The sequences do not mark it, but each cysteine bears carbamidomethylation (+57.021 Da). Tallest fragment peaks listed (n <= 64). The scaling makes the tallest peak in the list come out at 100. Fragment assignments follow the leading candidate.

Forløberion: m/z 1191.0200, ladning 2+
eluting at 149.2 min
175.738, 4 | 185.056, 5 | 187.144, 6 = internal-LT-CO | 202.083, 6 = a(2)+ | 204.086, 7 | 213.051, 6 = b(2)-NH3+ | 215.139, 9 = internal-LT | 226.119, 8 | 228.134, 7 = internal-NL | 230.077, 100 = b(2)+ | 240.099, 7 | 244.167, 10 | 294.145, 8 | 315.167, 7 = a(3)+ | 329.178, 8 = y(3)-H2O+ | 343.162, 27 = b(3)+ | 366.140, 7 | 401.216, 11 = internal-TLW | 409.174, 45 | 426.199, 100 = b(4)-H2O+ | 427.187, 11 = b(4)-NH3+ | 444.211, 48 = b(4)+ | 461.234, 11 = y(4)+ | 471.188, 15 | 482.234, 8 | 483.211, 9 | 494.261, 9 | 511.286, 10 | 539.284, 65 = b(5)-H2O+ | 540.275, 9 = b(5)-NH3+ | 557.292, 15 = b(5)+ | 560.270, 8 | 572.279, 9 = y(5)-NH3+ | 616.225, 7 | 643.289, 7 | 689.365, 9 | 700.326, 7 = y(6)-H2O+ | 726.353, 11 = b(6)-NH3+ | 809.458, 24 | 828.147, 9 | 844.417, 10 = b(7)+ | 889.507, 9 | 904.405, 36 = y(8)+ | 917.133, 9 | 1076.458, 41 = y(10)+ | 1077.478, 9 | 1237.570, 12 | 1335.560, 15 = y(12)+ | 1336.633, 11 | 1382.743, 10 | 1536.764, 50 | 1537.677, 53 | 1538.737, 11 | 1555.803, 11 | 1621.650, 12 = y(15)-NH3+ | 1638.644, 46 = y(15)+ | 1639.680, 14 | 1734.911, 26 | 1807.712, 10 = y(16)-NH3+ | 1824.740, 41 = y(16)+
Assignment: DNLTLWTSDMQGDGEEQNKEA (very strong, 99%)
Mods: none; Formula: C97H149N27O41S; Mass error: +5.4 ppm; Share of listed intensity explained: 61%; Protein match: 14-3-3 protein epsilon (YWHAE, P62258); Position in protein: 226-246; Measured neutral mass: 2380.025 Da; Stretches of unproven order: D1-N2, S8-D9, M10-Q11, G12-D13, G14-Q17, N18-A21

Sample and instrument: In terms of species, the sample is from Homo sapiens. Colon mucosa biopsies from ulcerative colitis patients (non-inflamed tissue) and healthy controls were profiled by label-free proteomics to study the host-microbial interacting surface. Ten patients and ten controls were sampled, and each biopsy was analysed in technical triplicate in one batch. Conditions of this sample: material: colon mucosa biopsy (sigmoid); clinical group: ulcerative colitis (non-inflamed tissue); method: nanoLC C18, Q Exactive Plus, positive DDA, label-free. Fragmentation | HCD.